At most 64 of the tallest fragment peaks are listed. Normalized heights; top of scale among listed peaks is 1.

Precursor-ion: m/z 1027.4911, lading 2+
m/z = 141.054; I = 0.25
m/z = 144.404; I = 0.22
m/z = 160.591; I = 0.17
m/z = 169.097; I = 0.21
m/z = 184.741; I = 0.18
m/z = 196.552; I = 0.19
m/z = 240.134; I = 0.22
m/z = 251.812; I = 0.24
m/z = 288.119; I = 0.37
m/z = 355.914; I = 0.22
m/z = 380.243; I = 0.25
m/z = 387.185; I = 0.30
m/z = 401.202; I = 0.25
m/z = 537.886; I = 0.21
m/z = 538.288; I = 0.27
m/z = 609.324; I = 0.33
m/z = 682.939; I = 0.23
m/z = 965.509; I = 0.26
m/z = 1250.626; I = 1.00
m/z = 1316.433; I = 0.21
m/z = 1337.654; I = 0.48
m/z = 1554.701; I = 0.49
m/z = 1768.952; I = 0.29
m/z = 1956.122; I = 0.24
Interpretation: AESLEEFC[+57.0215]RSLGHSYLR
Posterior probability: 0.60
Observed mass: 2052.968 Da
Fragment ions: 288.119 -> b3; 401.202 -> b4; 538.288 -> y4

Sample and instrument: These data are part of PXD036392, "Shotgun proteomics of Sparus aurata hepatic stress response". The sample was sourced from Sparus aurata. The sample was digested using trypsin. Instrument = Q Exactive.